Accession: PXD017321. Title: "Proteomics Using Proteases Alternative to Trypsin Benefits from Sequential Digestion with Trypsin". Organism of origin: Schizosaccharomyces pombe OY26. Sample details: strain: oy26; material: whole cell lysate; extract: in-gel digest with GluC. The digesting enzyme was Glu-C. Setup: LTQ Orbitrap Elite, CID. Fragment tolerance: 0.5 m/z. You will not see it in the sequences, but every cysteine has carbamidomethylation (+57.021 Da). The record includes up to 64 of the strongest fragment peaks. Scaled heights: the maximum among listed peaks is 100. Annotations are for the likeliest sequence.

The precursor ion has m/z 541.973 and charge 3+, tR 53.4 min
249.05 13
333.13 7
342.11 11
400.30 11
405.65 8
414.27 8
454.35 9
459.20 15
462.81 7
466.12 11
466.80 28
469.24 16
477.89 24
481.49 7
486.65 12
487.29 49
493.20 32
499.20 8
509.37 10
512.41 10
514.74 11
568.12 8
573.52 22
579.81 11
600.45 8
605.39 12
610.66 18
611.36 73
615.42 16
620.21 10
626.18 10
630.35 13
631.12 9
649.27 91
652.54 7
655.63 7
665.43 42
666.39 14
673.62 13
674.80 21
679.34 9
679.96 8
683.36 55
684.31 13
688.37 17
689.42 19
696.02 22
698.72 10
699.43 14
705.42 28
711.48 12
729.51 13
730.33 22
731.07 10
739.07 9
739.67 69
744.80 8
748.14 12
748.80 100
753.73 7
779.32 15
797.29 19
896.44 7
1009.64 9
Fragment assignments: {"249.05": "y2", "683.36": "y6", "896.44": "y8", "1009.64": "y9", "626.18": "y11++", "748.80": "y14++", "615.42": "b6", "414.27": "b8++", "620.21": "b12++", "688.37": "b13++", "739.07": "b14++", "493.20": "b14+++", "652.54": "y12-H2O++", "469.24": "y4-H2O or b5-H2O", "487.29": "b5 or y4", "611.36": "b12-H2O++ or b12-NH3++", "684.31": "y6 M+1"}
First choice: KSSALKIVNPVTHTE
Conf.: secure
Mods: none | Molecular formula: C71H122N20O23 | Calculated mass: 1622.8992 Da | Bond coverage: 9 of 14 | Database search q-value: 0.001 | Taxon: Schizosaccharomyces pombe | Neutral mass: 1622.897 Da | Order not shown by the fragments: S2-A4, L5-K6, P10-T12